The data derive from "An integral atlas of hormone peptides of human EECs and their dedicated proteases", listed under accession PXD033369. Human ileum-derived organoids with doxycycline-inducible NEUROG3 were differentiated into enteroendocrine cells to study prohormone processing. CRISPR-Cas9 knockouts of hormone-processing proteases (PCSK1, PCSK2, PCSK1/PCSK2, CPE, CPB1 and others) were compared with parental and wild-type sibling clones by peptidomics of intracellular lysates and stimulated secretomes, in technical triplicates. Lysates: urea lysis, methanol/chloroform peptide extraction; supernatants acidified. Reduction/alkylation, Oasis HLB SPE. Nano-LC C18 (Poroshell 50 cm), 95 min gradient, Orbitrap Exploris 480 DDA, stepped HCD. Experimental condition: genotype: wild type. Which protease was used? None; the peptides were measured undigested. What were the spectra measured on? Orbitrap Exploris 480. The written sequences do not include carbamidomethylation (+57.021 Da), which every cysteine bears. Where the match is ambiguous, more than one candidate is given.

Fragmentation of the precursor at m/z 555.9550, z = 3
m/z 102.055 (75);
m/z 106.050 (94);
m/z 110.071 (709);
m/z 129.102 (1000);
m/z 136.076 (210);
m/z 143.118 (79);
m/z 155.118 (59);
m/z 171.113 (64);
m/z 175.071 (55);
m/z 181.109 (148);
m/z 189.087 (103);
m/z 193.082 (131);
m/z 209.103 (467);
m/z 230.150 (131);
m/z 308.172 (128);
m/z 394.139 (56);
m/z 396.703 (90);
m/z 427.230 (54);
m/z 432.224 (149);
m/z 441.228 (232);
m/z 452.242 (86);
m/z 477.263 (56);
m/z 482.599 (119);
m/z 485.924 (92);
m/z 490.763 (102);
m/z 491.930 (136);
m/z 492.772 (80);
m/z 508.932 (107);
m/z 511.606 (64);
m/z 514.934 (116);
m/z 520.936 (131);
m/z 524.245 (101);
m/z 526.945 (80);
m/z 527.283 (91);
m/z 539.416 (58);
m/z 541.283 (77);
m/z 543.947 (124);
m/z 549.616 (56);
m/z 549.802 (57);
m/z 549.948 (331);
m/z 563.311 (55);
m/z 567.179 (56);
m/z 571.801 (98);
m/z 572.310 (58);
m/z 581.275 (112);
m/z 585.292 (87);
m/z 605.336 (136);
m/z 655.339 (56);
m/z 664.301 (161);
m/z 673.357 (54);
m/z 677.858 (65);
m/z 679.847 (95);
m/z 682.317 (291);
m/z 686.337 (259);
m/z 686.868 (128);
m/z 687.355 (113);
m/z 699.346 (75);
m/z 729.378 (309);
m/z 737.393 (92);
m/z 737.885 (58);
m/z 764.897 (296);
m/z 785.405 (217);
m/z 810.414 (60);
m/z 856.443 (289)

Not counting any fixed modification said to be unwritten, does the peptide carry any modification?
No, there is none to report.

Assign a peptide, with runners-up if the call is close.
HAVSEGTKAVTKYTSS 0.99

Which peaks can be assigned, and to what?
immonium E 102.055 | y1 106.050 | immonium H 110.071 | immonium Y 136.076 | int AV-CO 143.118 | int AV 171.113 | y2-H2O 175.071 | a2 181.109 | int TS 189.087 | y2 193.082 | b2 209.103 | int TK 230.150 | b3 308.172 | b8-H2O²⁺ 396.703 | b9-H2O²⁺ 432.224 | b9²⁺ 441.228 | b10²⁺ 490.763 | y9²⁺ 492.772 | b5 524.245 | b11²⁺ 541.283 | p-H2O³⁺ 549.948 | y11²⁺ 571.801 | b6 581.275 | y5 585.292 | b12²⁺ 605.336 | b7-H2O 664.301 | b13-H2O²⁺ 677.858 | y13²⁺ 679.847 | b7 682.317 | y6 686.337 | b13²⁺ 686.868 | y14²⁺ 729.378 | b14²⁺ 737.393 | y15²⁺ 764.897 | y7 785.405 | b8 810.414 | y8 856.443

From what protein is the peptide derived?
Histone H2B type 3-B (H2BC26, Q8N257), residues 110 to 125; it is shared, with other genes numbering 12.